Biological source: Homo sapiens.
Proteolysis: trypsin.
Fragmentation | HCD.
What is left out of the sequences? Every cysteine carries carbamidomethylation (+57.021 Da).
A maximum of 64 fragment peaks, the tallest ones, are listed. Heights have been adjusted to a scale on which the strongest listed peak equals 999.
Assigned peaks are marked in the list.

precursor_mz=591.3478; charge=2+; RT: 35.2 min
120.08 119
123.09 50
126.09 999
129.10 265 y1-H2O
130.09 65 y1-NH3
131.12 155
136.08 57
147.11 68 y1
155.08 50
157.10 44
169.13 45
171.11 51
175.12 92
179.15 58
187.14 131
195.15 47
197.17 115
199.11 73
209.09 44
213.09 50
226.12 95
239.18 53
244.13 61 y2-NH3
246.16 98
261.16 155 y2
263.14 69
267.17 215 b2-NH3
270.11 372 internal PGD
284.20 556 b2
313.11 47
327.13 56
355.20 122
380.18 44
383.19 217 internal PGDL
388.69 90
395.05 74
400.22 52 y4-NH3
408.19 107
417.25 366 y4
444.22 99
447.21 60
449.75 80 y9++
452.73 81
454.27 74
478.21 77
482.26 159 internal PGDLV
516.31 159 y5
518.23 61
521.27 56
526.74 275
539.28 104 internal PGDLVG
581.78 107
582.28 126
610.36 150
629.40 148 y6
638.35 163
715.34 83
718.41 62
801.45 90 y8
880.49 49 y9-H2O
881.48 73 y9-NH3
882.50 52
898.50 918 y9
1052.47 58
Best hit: [Acetyl]-LKPGDLVGVNK
Probability correct: 98%
Modifications: acetylation on the N-terminus
Chemical formula: C53H92N14O16
Bond coverage: 7 of 10
Source protein: 26S proteasome regulatory subunit 6A (PSMC3, P17980)
Protein's organism: Homo sapiens
Precursor neutral mass: 1180.681 Da
Order not fixed by the main ion series: L1-K2, G4-D5, G8-V9